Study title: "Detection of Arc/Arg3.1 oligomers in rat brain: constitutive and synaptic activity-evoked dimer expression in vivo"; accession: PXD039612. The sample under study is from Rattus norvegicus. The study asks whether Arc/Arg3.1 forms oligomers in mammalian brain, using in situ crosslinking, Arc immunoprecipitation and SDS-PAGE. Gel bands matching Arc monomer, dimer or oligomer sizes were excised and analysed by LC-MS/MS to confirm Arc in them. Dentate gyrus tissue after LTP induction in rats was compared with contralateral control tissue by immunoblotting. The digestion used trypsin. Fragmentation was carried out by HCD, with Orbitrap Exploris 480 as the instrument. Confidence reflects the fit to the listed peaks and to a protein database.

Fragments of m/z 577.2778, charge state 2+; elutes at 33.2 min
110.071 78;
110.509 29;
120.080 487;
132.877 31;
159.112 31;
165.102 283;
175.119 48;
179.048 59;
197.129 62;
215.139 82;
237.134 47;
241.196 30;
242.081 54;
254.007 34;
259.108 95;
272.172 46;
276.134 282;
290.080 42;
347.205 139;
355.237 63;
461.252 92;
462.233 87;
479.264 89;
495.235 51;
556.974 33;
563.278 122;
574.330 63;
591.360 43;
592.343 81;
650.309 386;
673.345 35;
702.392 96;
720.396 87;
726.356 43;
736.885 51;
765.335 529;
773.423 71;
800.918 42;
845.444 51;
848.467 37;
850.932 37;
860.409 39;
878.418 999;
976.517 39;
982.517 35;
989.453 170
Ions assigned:
120.080 imm F
175.119 y1
259.108 b2-17
276.134 b2
347.205 y3
462.233 y4
495.235 y9-17(2+)
563.278 y5
650.309 y6
765.335 y7
860.409 y8-18
878.418 y8
989.453 y9-17
Hits:
- FQLDSTDTAR (secure, 99%)
Modifications: none
Formula: C48H76N14O19
Mass error: -0.1 ppm
Protein: Cytosolic iron-sulfur assembly component 3 (Ciao3, Q5BK18)
Organism: Rattus norvegicus
Residues whose order the peaks leave open: F1-Q2, T8-A9